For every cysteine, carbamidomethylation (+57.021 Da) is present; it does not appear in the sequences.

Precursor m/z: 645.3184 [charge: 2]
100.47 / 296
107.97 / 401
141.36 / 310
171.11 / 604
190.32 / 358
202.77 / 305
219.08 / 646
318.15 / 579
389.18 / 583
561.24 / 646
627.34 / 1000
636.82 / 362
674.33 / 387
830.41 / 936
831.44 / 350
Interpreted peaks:
ion	m/z
y4	561.24
y5	674.33
y7	830.41
b2	171.11
b3	318.15
b4	389.18
internal M(+15.99)A	219.08
Candidate sequences:
1. AVM(+15.99)AAGVIPECR, 0.99
Modifications: oxidation on M3
Precursor mass error: -3.5 ppm
Share of listed intensity explained: 56%
Cleavages seen: 6 of 11
Observed mass: 1288.622 Da

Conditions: Species listed for the study: Physcomitrium patens and Arabidopsis thaliana. Digested with trypsin. Instrument: Q Exactive.